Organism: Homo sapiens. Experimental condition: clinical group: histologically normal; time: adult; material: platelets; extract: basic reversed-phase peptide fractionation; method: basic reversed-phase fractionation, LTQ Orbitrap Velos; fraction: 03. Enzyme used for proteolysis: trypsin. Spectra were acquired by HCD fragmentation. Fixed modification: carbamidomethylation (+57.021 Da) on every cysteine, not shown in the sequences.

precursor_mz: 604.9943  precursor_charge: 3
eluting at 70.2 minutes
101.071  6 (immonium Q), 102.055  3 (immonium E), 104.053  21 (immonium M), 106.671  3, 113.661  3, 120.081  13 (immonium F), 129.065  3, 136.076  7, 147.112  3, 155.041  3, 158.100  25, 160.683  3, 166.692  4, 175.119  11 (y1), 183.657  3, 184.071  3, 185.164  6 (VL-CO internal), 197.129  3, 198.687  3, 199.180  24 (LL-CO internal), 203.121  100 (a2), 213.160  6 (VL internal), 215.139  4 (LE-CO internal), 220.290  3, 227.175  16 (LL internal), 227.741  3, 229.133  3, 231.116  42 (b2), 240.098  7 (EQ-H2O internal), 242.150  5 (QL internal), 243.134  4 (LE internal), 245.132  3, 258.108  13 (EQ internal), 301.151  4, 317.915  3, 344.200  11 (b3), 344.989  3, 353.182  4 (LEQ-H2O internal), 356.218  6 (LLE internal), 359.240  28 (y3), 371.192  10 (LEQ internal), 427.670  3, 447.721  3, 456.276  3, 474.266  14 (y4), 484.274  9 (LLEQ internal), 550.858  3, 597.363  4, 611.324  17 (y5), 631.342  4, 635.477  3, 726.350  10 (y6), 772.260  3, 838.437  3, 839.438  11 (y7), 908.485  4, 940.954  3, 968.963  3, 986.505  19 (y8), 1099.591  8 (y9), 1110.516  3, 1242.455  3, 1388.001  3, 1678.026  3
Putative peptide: MVLLEQLFLDHN[Deamidated]ALR
Conf.: 0.99
Lower-ranked matches: nothing close
Modifications: deamidation on N12 | Elemental formula: C82H133N21O23S | Error: +0.4 ppm | Explained intensity: 76% | Backbone bonds with an ion: 10 of 14 | Organism: Homo sapiens | Observed mass: 1811.961 Da | Order not shown by the fragments: M1-V2, L4-Q6, A13-L14